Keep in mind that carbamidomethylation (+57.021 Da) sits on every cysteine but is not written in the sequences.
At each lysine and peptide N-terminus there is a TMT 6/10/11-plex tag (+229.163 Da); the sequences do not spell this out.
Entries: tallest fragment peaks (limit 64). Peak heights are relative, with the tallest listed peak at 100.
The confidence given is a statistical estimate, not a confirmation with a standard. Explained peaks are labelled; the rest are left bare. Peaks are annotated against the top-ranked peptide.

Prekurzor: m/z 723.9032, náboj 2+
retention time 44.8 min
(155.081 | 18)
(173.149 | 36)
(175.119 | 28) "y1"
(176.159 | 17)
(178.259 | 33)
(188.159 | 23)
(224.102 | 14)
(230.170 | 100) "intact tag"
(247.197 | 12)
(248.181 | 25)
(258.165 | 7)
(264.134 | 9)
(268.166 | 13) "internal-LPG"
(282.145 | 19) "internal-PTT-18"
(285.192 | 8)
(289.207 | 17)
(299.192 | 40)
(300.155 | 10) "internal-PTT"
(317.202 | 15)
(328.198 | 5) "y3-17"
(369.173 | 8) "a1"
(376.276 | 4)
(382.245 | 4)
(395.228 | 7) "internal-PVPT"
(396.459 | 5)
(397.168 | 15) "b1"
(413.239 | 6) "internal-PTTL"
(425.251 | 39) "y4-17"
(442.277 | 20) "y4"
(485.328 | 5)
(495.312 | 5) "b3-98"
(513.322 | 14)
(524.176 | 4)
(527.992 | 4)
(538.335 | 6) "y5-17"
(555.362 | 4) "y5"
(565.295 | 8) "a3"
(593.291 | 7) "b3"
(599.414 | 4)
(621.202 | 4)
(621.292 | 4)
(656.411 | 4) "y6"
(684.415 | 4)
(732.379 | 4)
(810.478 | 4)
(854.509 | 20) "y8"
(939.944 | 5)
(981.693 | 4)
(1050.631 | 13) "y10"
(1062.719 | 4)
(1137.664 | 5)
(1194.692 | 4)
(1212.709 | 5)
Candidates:
- S[Phospho]PVPTTLPGLR - 99%
Mods: phosphorylation on S1
Chemical formula: C59[13C]4H109N15[15N]O20P
Calculated mass: 1445.7846 Da
Share of listed intensity explained: 48%
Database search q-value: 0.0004
Protein match: Tensin-2 (TNS2, Q63HR2)
Protein's organism: Homo sapiens
Neutral mass: 1445.792 Da

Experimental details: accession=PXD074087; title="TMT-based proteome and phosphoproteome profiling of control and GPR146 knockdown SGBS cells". The sample is from Homo sapiens. The sample: strain: SGBS; material: preadipocyte cells; extract: TiO2-enriched phosphopeptides; multiplexed conditions: control and GPR146 knockdown, 3 replicates each. Cleavage enzyme: trypsin. Precursors were fragmented using HCD; instrument: Orbitrap Fusion Lumos.